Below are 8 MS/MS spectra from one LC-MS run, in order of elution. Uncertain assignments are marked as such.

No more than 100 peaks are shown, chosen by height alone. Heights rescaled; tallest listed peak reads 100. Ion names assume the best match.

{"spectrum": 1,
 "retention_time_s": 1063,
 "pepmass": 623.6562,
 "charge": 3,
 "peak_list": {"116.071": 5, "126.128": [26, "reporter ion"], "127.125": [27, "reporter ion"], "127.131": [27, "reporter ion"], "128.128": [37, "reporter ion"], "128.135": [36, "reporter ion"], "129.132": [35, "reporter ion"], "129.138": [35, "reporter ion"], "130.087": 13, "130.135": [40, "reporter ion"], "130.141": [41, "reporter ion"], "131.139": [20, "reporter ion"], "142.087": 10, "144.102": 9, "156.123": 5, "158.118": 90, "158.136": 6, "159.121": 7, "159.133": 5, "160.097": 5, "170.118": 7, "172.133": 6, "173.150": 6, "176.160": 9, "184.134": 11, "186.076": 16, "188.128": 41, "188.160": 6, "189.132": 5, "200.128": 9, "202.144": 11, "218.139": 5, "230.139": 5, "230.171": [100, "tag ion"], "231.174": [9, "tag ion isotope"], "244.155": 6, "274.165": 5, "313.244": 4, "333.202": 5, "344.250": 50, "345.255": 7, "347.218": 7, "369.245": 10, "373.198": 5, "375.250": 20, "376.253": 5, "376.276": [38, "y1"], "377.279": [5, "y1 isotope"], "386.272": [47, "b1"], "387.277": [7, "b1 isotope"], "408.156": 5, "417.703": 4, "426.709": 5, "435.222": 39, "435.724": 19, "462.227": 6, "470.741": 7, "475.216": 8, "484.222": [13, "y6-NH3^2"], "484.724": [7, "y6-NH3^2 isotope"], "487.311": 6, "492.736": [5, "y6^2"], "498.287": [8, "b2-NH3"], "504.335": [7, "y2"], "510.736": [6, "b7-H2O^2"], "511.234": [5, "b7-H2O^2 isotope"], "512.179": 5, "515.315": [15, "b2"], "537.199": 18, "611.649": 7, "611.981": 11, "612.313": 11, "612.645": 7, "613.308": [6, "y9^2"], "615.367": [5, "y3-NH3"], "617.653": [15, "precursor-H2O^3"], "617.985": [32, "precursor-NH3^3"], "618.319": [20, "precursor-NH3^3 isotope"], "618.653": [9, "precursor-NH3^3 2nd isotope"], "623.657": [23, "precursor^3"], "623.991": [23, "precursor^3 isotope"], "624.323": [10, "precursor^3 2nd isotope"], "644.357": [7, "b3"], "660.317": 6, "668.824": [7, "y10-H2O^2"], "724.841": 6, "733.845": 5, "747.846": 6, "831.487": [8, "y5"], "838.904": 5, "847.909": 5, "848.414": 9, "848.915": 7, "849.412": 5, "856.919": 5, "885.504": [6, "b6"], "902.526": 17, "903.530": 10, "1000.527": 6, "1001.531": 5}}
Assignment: (tmt)-REEAAVDAQQQK(tmt) and a calcium ion in place of two protons (+37.947 Da), position not fixed by the fragments
How sure: fairly high, 90%
Alternative assignments: none in contention
Neutral mass: 1867.947 Da

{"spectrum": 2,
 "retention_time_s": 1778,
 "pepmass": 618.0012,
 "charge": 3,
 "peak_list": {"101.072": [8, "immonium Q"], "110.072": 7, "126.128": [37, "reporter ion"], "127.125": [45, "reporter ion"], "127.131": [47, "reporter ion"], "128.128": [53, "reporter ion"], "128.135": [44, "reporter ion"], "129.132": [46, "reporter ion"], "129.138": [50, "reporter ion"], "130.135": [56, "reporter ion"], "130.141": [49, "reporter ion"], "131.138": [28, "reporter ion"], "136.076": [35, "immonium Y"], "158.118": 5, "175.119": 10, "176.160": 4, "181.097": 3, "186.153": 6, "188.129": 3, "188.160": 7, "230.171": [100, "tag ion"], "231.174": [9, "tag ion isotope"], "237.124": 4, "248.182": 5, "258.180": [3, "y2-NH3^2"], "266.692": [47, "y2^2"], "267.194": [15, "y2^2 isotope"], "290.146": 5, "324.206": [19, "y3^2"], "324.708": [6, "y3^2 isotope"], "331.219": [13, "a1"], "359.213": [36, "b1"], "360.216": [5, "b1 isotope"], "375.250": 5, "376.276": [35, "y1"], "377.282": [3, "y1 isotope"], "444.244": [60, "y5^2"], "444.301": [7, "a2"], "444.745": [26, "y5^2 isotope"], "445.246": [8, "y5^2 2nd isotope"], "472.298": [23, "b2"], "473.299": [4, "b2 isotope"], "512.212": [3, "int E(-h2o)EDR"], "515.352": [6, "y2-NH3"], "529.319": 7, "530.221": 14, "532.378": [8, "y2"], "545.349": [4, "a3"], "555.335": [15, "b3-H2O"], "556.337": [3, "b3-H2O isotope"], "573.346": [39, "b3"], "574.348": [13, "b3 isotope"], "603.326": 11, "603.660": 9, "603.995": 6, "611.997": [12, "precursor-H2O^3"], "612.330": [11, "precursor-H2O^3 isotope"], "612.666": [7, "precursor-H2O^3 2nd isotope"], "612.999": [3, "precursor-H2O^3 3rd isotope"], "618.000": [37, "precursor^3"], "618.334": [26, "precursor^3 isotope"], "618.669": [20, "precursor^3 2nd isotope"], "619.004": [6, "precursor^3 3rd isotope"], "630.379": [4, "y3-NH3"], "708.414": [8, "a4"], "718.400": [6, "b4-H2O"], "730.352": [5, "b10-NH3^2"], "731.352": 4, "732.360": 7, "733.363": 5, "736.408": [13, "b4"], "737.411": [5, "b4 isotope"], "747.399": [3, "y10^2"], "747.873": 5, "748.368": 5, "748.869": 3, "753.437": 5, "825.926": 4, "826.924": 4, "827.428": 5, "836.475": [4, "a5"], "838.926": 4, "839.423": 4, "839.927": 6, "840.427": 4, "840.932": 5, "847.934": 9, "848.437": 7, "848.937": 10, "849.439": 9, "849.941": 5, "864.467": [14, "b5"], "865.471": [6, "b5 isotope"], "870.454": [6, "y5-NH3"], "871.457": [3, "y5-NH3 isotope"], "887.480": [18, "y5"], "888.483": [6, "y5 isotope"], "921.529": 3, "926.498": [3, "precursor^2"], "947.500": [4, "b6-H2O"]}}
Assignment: (tmt)-ELTYQTE(-h2o)EDRK(tmt)
How sure: low, 50%
Alternative assignments: (tmt)-ELTYQTEE(-h2o)DRK(tmt) (low, 40%)
The site of the modification is ambiguous.
Neutral mass: 1850.982 Da

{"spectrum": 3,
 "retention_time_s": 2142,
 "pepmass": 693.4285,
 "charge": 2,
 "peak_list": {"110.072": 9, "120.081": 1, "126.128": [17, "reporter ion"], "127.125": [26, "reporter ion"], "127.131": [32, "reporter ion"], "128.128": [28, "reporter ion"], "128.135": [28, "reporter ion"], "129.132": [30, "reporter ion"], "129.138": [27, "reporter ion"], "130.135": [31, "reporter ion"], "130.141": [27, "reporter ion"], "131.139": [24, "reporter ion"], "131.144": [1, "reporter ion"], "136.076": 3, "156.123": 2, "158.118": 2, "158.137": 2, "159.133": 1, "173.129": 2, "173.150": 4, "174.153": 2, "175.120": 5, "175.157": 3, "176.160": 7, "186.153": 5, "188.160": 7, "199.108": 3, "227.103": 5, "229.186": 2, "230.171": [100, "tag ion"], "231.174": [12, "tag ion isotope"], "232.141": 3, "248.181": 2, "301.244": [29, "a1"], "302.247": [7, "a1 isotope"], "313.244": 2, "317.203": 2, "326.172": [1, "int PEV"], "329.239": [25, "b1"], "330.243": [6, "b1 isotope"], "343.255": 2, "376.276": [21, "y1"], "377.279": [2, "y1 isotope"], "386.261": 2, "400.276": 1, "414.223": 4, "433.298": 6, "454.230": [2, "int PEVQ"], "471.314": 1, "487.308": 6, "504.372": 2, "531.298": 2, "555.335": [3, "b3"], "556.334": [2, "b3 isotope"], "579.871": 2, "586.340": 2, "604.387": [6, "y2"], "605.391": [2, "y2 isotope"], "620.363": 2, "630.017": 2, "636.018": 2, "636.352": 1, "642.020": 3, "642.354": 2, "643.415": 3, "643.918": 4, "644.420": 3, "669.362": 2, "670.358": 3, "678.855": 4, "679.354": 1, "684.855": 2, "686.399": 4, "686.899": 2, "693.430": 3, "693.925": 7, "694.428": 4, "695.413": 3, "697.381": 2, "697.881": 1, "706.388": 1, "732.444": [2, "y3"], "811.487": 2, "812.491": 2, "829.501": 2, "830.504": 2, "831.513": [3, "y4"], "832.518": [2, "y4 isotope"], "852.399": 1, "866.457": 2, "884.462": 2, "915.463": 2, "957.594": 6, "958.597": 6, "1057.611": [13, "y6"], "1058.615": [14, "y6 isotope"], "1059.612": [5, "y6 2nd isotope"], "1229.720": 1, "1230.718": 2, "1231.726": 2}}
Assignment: (tmt)-VPEVQK(succ)K(tmt)
How sure: fairly high, 90%
Alternative assignments: none in contention
Precursor mass error: +6.7 ppm
Bond coverage: 5 of 6
Neutral mass: 1384.842 Da

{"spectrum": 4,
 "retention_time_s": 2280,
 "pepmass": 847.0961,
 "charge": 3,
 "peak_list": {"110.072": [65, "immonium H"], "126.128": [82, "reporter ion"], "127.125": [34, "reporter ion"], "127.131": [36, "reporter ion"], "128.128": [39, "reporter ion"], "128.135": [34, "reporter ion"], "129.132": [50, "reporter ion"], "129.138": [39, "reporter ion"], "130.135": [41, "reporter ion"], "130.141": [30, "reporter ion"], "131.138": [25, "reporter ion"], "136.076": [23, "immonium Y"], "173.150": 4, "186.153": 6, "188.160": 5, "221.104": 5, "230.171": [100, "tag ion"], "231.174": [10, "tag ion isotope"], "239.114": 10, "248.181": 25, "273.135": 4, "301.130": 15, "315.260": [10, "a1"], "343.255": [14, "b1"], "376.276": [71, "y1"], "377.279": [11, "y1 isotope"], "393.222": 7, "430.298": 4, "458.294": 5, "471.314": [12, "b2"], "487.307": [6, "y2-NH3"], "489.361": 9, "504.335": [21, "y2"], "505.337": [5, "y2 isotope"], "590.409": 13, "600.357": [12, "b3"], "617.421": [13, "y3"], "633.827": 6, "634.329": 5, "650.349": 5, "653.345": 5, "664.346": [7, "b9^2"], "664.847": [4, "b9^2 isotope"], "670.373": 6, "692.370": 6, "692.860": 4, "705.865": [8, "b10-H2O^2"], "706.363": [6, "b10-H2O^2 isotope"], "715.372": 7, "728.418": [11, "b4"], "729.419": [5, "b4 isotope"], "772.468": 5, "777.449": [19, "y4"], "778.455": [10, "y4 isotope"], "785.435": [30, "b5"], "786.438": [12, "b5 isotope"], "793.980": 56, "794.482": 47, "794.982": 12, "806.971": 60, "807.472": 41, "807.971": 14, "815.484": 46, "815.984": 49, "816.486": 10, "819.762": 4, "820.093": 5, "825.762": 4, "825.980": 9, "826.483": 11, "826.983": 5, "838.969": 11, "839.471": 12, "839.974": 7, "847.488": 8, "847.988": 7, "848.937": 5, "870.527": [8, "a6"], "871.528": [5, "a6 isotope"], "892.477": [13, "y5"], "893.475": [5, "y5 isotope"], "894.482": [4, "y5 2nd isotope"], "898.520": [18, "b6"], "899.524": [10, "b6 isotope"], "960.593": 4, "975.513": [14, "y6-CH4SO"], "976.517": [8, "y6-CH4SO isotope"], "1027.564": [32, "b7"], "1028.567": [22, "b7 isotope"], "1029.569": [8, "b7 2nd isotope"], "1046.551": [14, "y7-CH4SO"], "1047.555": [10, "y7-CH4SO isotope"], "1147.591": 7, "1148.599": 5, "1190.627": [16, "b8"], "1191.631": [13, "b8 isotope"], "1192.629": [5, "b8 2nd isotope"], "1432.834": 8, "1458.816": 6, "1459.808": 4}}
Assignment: (tmt)-IQEQGIEYHTAM(ox)DC(cam)LQK(tmt) picked at isotope +1
How sure: high, 99%
Alternative assignments: none in contention
Bond coverage: 14 of 16
Neutral mass: 2538.266 Da (M+1 peak)

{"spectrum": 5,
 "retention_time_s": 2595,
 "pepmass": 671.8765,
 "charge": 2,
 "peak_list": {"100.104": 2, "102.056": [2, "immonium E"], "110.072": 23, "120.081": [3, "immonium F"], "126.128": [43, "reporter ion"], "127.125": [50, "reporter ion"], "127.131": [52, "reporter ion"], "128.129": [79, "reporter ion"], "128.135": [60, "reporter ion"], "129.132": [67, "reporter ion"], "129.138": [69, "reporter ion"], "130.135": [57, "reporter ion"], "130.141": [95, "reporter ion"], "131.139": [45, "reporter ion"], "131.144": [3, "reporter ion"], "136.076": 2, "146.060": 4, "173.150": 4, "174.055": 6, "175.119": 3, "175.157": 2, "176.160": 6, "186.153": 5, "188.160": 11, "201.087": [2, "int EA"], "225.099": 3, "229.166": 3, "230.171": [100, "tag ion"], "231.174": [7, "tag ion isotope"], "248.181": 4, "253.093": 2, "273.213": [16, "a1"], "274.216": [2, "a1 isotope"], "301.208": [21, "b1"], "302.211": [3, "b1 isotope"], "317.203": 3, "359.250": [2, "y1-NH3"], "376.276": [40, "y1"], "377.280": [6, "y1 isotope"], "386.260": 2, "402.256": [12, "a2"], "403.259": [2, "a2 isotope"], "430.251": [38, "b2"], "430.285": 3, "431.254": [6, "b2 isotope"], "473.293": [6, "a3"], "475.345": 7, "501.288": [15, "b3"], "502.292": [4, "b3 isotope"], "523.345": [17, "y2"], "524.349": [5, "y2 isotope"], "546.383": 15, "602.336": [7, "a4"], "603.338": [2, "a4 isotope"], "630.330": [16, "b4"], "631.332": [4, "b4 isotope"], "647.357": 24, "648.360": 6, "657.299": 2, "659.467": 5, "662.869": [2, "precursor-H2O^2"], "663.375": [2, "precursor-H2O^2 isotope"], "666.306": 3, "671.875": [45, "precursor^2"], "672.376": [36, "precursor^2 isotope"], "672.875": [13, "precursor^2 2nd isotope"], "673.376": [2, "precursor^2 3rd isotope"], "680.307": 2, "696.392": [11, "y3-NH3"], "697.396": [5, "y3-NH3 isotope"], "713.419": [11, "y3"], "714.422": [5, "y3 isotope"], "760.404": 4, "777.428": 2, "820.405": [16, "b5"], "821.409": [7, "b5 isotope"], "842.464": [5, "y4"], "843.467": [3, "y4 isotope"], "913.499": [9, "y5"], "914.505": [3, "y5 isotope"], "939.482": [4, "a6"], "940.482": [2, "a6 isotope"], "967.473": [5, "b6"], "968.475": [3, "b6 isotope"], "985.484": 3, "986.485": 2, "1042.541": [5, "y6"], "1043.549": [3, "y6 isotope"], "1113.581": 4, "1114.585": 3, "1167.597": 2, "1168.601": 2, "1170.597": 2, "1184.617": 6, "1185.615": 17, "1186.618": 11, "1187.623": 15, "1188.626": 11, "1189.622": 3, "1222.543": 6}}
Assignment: (tmt)-AEAEW(kyn)FK(tmt)
How sure: fairly high, 90%
Alternative assignments: none in contention
Precursor mass error: +3.7 ppm
Bond coverage: 6 of 6
Neutral mass: 1341.738 Da

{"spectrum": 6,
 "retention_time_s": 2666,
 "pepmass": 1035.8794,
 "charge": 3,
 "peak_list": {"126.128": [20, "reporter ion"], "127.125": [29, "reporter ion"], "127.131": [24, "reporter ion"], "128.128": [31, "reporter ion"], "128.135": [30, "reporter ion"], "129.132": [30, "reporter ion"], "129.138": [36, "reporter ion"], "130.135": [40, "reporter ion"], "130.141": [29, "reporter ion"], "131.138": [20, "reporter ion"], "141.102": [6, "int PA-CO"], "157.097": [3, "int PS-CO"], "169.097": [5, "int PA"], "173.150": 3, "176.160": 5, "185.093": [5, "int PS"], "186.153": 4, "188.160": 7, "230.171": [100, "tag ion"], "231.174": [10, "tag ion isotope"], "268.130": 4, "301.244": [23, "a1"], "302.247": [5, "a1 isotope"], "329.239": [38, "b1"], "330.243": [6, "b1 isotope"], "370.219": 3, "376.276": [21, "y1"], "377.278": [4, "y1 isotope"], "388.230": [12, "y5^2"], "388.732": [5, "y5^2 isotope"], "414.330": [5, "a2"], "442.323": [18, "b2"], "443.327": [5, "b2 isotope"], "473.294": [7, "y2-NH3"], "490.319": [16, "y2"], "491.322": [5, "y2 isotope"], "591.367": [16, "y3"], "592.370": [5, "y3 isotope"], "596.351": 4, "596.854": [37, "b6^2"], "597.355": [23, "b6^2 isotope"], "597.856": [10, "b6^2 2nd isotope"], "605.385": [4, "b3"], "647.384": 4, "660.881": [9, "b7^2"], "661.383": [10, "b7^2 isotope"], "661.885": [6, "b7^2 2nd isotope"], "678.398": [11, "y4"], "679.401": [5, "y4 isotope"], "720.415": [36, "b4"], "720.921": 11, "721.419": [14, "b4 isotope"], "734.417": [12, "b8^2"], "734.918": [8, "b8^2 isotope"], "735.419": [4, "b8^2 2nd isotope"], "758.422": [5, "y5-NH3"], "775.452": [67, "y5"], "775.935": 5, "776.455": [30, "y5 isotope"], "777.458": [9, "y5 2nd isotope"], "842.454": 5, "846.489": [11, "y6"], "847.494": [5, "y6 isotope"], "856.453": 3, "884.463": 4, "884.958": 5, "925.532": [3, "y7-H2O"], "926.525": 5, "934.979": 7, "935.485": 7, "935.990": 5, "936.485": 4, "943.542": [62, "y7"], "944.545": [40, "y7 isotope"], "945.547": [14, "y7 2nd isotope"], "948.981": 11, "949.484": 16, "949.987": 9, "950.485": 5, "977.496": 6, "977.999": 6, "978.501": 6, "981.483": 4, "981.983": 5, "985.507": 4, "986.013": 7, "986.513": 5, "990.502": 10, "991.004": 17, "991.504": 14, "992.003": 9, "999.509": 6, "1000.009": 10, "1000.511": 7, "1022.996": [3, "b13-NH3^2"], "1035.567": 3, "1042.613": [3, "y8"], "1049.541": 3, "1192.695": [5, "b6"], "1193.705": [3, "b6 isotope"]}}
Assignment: (tmt)-VIYDK(tmt)DQFM(ox)C(cam)GETVPAPSTNK(tmt) picked at isotope +2
How sure: high, 99%
Alternative assignments: none in contention
Bond coverage: 15 of 20
Neutral mass: 3104.616 Da (M+2 peak)

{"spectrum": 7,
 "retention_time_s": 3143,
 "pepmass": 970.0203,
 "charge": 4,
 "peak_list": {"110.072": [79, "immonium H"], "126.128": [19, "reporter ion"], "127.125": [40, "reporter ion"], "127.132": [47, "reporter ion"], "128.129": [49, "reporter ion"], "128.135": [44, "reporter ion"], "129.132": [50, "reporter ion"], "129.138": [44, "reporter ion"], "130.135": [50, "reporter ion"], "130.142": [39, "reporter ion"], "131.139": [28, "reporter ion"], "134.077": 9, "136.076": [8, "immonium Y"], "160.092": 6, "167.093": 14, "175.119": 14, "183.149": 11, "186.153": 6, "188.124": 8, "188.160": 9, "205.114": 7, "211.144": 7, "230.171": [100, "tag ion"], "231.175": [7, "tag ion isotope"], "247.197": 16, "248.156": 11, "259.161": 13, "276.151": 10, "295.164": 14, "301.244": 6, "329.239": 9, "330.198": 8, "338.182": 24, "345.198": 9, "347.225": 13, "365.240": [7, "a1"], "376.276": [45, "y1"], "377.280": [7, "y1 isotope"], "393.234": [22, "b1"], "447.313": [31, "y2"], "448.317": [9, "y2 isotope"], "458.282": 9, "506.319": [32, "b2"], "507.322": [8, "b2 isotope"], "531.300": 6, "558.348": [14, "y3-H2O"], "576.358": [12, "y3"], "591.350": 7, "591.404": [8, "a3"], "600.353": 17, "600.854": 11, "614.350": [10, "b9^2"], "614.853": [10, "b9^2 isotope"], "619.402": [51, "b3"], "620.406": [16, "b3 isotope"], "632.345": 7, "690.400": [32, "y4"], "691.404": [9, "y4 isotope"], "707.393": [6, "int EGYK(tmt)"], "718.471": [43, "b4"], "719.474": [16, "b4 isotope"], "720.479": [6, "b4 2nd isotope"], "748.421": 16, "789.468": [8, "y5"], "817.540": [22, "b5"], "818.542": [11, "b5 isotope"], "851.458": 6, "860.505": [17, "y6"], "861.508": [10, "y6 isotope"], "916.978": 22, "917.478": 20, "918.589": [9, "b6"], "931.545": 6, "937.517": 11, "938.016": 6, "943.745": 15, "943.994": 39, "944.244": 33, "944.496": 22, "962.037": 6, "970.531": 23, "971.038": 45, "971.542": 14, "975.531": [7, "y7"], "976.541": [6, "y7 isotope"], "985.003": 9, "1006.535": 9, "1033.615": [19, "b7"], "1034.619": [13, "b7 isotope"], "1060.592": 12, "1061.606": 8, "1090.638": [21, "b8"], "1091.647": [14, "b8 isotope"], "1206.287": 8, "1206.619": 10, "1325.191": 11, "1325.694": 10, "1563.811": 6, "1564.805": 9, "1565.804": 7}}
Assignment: (tmt)-YLIVVTDGHP(ox)LEGYK(tmt)EPC(cam)GGLEDAVNEAK(tmt)
How sure: very low, 20%
Alternative assignments: (tmt)-YLIVVTDGHPLEGYK(tmt)EP(ox)C(cam)GGLEDAVNEAK(tmt) (very low, 10%)
The site of the modification is ambiguous.
Neutral mass: 3876.052 Da

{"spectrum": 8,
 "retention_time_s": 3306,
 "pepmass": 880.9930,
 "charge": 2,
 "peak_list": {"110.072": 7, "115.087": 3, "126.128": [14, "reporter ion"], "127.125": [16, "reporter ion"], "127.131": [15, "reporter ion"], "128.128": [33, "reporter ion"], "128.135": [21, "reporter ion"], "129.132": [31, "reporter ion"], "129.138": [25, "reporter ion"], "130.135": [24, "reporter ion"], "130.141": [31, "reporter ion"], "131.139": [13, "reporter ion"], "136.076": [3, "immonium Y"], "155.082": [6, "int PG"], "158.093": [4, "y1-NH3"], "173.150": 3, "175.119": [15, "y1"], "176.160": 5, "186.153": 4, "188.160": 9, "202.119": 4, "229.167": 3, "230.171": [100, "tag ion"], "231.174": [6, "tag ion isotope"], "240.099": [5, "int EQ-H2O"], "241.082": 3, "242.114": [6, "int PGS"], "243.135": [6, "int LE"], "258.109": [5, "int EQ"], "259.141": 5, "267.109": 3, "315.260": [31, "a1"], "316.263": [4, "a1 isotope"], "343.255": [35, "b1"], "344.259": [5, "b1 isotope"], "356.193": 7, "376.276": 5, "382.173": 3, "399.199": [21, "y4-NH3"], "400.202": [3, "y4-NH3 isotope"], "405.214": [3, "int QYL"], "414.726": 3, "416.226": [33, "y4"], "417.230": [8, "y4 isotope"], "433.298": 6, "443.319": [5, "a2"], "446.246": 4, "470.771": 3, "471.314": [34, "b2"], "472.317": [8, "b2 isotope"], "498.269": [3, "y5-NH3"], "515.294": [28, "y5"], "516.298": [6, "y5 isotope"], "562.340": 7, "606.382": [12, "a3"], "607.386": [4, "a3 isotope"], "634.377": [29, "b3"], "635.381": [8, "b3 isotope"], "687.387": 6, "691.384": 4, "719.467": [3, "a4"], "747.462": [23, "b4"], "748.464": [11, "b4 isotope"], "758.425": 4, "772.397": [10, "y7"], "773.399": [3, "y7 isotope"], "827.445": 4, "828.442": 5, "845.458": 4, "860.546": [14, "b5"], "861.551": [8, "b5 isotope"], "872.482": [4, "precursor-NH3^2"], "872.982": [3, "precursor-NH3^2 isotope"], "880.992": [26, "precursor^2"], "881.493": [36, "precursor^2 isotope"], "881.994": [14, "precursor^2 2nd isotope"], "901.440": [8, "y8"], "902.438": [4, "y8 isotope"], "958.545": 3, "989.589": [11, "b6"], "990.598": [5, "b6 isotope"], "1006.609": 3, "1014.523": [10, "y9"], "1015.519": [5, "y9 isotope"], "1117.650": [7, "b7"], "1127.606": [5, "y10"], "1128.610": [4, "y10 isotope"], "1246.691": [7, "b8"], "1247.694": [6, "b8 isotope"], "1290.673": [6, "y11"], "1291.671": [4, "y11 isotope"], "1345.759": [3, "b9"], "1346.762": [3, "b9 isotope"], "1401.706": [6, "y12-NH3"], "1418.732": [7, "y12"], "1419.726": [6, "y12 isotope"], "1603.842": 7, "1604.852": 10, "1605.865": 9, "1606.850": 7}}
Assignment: (tmt)-IQYLLEQEVPGSR
How sure: high, 99%
Alternative assignments: none in contention
Precursor mass error: +2.4 ppm
Bond coverage: 10 of 12
Neutral mass: 1759.971 Da

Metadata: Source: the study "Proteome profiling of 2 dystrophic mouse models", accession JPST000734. Sample origin: Mus musculus. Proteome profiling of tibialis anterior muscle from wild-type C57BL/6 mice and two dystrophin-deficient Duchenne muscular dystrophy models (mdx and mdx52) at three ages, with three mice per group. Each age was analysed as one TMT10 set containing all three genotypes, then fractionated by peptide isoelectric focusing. Experimental condition: strain: C57BL/6 background; material: tibialis anterior muscle; health: mixed: healthy and Duchenne muscular dystrophy models; time: 16 weeks of age; multiplexed genotypes: wild type, mdx, mdx52 (3 mice each); fraction: IEF fraction 54. The protease here was trypsin. Mass spectrometer Q Exactive, fragmentation HCD.